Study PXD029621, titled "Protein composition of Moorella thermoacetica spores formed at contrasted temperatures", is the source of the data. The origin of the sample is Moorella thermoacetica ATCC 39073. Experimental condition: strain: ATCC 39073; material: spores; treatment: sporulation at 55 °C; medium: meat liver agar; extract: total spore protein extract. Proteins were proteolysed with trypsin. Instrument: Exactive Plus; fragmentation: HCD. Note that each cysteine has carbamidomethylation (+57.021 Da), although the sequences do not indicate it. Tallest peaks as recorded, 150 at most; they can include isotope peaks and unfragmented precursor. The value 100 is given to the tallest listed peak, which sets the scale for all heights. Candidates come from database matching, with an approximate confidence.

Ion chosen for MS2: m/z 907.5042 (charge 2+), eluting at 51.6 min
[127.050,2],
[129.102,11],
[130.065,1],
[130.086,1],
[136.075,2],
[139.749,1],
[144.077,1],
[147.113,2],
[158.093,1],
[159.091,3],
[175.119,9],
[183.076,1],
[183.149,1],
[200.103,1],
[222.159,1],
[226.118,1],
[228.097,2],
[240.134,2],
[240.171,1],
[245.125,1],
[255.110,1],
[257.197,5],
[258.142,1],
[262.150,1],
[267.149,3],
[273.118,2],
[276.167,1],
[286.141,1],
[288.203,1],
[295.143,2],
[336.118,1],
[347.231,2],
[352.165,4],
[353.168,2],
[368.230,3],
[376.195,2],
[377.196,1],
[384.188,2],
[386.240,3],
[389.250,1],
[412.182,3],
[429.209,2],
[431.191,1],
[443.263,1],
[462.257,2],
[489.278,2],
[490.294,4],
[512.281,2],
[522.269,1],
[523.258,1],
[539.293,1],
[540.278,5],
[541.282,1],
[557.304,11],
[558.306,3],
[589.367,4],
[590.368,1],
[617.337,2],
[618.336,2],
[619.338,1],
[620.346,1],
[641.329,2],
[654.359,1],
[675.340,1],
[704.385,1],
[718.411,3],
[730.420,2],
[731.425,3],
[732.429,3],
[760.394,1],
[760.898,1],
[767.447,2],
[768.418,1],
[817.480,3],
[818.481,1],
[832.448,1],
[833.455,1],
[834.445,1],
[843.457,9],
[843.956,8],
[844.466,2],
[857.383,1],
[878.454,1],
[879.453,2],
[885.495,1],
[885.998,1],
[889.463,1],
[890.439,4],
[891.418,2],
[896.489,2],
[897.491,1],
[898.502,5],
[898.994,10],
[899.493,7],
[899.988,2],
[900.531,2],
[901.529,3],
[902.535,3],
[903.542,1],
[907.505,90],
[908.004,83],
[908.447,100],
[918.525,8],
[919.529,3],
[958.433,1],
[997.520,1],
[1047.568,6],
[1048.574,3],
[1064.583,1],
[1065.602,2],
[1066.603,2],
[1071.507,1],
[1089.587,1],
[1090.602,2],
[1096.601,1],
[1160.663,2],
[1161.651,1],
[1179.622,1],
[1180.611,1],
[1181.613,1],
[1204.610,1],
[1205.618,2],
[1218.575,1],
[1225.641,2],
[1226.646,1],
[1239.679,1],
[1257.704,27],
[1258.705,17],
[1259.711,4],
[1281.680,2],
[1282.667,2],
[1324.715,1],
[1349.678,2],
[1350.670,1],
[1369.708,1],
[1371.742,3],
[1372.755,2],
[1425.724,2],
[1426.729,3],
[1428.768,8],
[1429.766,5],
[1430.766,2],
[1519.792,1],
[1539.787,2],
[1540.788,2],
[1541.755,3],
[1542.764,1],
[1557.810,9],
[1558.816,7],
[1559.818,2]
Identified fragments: y1-NH3 = 158.09, y1 = 175.12, b2-NH3 = 240.17, b2 = 257.20, y2 = 276.17, b3-H2O = 368.23, b3 = 386.24, y3 = 389.25, int KEGN = 429.21, b4 = 443.26, y4 = 490.29, b5-H2O = 539.29, b5-NH3 = 540.28, b5-NH3 M+1 = 541.28, b5 = 557.30, b5 M+1 = 558.31, y5 = 589.37, y5 M+1 = 590.37, y11-H2O++ = 620.35, b6 = 654.36, y6 = 718.41, b7 = 767.45, y7 = 817.48, y7 M+1 = 818.48, y15-H2O++ = 834.45, y15++ = 843.46, y15++ M+1 = 843.96, b8-NH3 = 879.45, b8 = 896.49, b8 M+1 = 897.49, parent-H2O++ = 898.50, parent-NH3++ = 898.99, parent-NH3++ M+1 = 899.49, parent-NH3++ M+2 = 899.99, parent++ = 907.51, parent++ M+1 = 908.00, y8 = 918.53, y8 M+1 = 919.53, y9 = 1047.57, y9 M+1 = 1048.57, b10 = 1096.60, y10 = 1160.66, b11 = 1225.64, b11 M+1 = 1226.65, y11 = 1257.70, y11 M+1 = 1258.71, y11 M+2 = 1259.71, b12 = 1324.72, y12 = 1371.74, y12 M+1 = 1372.76, y13 = 1428.77, y13 M+1 = 1429.77, y13 M+2 = 1430.77, y14-H2O = 1539.79, y14-NH3 = 1540.79, y14 = 1557.81, y14 M+1 = 1558.82, y14 M+2 = 1559.82
Possible sequences:
1) KKEGNPLETVEVTLTR | 0.99
Modifications: none; Formula: C78H136N22O27; Calculated mass: 1812.9945 Da; Precursor error: -0.4 ppm; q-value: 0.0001